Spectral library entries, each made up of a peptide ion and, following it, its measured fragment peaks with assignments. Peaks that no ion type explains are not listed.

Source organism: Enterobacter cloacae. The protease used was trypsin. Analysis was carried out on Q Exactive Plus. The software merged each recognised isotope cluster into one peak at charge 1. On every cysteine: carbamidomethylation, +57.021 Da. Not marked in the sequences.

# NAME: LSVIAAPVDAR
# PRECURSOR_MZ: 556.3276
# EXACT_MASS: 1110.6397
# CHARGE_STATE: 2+
'86.10','999' immonium L/I;
'699.38','745' y7;
'628.34','483' y6;
'812.46','409' y8;
'282.18','337' b3-H2O;
'246.16','308' y2;
'157.13','161' int(IA-CO);
'185.13','140' int(IA);
'300.19','129' b3;
'201.12','122' b2;
'175.12','117' y1;
'185.16','110' int(VI-CO);
'353.22','70' int(IAAP);
'911.54','63' y9;
'173.13','63' a2;
'169.13','60' int(PV-CO);
'213.16','60' int(VI);
'197.13','51' int(PV);
'183.11','46' b2-H2O;
'187.11','44' int(SV)
$$$$
ID confidence: 99%